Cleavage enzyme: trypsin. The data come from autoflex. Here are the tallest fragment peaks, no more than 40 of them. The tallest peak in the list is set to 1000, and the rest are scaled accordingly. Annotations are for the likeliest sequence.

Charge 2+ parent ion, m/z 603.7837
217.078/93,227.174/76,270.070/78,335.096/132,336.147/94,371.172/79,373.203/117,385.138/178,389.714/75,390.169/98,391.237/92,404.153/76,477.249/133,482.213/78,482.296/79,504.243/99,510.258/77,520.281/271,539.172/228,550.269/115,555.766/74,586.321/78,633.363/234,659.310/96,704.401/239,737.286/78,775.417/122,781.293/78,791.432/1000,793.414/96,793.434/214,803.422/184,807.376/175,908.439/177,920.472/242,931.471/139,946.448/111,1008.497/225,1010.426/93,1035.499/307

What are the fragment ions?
[(270.070, "b3-NH3"), (391.237, "y3"), (520.281, "y4"), (633.363, "y5"), (704.401, "y6"), (791.432, "y7"), (920.472, "y8"), (1035.499, "y9")]

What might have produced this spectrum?
GNDESAIEMIK, 99%

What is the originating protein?
WD repeat-containing protein 11 (WDR11, Q9BZH6), residues 565 to 575.